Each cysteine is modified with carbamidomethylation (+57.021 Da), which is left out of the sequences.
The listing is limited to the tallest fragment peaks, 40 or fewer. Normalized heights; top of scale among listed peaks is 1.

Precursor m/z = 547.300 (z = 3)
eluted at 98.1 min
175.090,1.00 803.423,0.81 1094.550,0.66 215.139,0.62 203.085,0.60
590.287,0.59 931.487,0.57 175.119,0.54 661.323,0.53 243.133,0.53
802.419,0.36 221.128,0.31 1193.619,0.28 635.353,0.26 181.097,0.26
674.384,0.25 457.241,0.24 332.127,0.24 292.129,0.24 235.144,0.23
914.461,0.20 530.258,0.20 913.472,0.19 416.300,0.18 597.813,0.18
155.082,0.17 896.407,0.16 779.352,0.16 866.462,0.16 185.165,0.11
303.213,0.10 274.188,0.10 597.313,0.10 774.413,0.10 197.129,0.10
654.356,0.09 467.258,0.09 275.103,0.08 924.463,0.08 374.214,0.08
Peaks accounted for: 175.119 (y1+), 374.214 (y3+), 590.287 (y5+), 661.323 (y6+), 774.413 (y7+), 197.129 (b2+), 866.462 (b10+), 635.353 (b8-H2O+), 467.258 (internal PGVAAA)
What it could be: {"VPGVAAASVNLASEQAR": "90%"}
Formula: C69H118N22O24; Explained intensity: 21%; Bond coverage: 6 of 16; From protein: P-type Cu(2+) transporter (PA3920, Q9HX93); Residues: 32-48; Observed mass: 1638.878 Da
Further peaks fit a co-eluting peptide: AMEIVYQEEELKR (3+, m/z 546.61): 203.085 (b2+), 303.213 (y2+), 332.127 (b3+), 416.300 (y3+), 674.384 (y5+), 803.423 (y6+), 931.487 (y7+), 1094.550 (y8+), 1193.619 (y9+)

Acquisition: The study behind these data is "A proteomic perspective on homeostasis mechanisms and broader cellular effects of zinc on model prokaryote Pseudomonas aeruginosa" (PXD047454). Organism: Pseudomonas aeruginosa PAO1. Proteins were digested with trypsin. Spectra were acquired on Q Exactive.